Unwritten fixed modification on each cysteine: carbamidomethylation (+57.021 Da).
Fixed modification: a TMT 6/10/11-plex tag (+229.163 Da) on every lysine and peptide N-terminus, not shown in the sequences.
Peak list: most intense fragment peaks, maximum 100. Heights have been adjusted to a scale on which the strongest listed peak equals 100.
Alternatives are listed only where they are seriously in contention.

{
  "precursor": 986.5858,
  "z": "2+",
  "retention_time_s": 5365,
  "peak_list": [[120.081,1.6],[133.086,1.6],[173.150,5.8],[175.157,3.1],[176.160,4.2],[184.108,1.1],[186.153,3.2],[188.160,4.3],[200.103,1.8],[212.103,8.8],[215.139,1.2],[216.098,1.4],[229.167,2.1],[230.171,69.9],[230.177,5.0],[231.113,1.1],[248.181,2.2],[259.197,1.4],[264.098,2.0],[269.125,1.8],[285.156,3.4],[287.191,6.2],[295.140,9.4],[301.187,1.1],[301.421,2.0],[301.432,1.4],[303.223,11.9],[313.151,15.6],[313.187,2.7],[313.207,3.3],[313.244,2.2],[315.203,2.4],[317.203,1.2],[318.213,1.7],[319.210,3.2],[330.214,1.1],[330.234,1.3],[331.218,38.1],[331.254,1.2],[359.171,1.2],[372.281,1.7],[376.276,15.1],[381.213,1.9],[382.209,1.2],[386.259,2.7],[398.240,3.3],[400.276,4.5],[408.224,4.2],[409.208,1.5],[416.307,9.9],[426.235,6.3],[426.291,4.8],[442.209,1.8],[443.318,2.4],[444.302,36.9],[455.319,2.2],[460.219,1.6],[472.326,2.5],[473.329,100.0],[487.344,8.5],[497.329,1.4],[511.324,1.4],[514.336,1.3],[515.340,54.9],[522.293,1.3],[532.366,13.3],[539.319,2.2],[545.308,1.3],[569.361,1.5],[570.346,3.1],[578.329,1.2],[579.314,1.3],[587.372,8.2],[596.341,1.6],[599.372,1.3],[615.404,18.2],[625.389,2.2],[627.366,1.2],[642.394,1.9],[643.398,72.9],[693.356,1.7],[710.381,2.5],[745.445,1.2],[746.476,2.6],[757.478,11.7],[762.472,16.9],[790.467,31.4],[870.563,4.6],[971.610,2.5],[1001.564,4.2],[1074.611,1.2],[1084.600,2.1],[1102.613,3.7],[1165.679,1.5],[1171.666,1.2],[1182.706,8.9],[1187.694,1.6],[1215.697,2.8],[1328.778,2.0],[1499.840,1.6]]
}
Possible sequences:
  TLAQFPNTLLGNPK 99%
Chemical formula: C85[13C]8H152N20[15N]2O24 | Calculated mass: 1971.1559 Da | Error: +0.6 ppm | Backbone bonds with an ion: 12 of 13 | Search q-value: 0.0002
Identified fragments:
376.28  y1
473.33  y2
587.37  y3
757.48  y5
870.56  y6
971.61  y7
1182.71  y9
331.22  b1
444.30  b2
515.34  b3
643.40  b4
790.47  b5
1001.56  b7
1102.61  b8
1215.70  b9
1328.78  b10
1499.84  b12
455.32  y2-H2O
569.36  y3-H2O
570.35  y3-NH3
627.37  y4-NH3
1165.68  y9-NH3
426.29  b2-H2O
497.33  b3-H2O
625.39  b4-H2O
1084.60  b8-H2O
303.22  a1
416.31  a2
487.34  a3
615.40  a4
762.47  a5
1074.61  a8
1187.69  a9
184.11  internal PN-CO
200.10  internal AQ
212.10  internal PN
215.14  internal TL
216.10  internal NT
269.13  internal GNP
285.16  internal LGN
295.14  internal PNT-H2O
313.15  internal PNT
313.19  internal LAQ
359.17  internal FPN
382.21  internal LGNP
398.24  internal LLGN
426.24  internal PNTL
460.22  internal FPNT
539.32  internal PNTLL
596.34  internal PNTLLG
120.08  Imm-F
230.17  intact tag

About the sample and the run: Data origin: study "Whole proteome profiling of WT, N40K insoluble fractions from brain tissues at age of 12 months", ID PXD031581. Biological source: Mus musculus. Sample details: run type: fraction series; material: hippocampus; time: 12 months of age; extract: RIPA-insoluble fraction (8 M urea, 2% SDS); tmt mix: wild type and N40K transgenic; fraction: 35. The proteins were cleaved with trypsin. MS2 spectra: HCD, acquired on Q Exactive HF.